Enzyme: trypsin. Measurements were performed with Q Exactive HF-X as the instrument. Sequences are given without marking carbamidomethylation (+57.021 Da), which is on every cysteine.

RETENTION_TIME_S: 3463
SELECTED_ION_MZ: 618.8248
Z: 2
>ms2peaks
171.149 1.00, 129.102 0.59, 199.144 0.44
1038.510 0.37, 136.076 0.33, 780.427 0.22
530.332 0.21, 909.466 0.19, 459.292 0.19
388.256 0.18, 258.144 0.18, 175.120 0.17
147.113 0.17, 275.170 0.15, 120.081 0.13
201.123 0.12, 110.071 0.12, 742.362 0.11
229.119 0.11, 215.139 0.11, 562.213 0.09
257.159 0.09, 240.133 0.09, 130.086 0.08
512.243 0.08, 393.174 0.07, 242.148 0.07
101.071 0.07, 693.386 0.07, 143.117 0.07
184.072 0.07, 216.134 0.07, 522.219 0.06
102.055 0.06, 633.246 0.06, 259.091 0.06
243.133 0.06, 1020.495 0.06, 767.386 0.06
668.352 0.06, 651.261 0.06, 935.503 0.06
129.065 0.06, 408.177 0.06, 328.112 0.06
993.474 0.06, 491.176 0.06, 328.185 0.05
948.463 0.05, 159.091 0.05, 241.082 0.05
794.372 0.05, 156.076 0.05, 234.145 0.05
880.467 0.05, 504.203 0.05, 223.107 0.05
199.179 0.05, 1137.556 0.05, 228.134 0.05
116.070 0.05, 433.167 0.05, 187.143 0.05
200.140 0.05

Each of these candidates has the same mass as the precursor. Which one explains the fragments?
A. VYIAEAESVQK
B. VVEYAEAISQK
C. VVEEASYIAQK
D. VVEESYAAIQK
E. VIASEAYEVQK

D, sequence VVEESYAAIQK.

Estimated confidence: 99%
Fragment annotation: 101.071 [immonium Q] | 102.055 [immonium E] | 129.102 [y(1)-18] | 130.086 [y(1)-17] | 136.076 [immonium Y] | 147.113 [y(1)] | 171.149 [a(2)] | 199.144 [b(2)] | 201.123 [VE-28 internal] | 229.119 [VE internal] | 241.082 [EE-18 internal] | 242.148 [IQ internal] | 257.159 [y(5)-17^2] | 258.144 [y(2)-17] | 259.091 [EE internal] | 275.170 [y(2)] | 328.185 [b(3)] | 388.256 [y(3)] | 393.174 [SYAA internal] | 459.292 [y(4)] | 530.332 [y(5)] | 693.386 [y(6)] | 780.427 [y(7)] | 909.466 [y(8)] | 1020.495 [y(9)-18] | 1038.510 [y(9)]